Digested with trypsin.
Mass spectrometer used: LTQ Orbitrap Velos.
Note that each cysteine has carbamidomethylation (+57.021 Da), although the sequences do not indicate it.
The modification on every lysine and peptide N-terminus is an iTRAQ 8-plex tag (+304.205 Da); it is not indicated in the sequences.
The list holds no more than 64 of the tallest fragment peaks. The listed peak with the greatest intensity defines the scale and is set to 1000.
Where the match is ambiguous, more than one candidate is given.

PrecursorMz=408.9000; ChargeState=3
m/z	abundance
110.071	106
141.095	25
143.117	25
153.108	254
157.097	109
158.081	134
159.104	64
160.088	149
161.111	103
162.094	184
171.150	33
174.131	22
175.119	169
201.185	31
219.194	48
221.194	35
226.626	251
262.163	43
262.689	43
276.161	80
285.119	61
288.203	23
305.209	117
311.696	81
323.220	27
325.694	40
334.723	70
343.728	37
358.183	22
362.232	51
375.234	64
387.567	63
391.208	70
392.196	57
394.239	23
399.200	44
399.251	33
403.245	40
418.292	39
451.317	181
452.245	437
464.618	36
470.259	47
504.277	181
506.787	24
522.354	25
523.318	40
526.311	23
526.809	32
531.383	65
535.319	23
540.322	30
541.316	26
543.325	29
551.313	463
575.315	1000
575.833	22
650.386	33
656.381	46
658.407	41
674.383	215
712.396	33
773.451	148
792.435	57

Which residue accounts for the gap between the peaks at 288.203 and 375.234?
They sit 87.031 apart, and that matches serine (S) (residue mass 87.032).

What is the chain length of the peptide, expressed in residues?
Peptide length = 8 residues.

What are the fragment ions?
{"175.119": "y1+", "288.203": "y2+", "375.234": "y3+", "387.567": "precursor-CH4SO+++", "452.245": "b1+", "504.277": "y4+", "523.318": "a2+", "551.313": "b2+", "575.315": "y5+", "650.386": "b3+", "674.383": "y6+", "773.451": "y7+"}

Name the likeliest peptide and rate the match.
M(ox)VVAESIR
Estimated confidence: 0.99

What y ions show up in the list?
y1, y2, y3, y4, y5, y6 and y7.

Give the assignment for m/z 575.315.
The signal at m/z 575.315 corresponds to y5+, namely the last 5 residues (AESIR), charge 1+.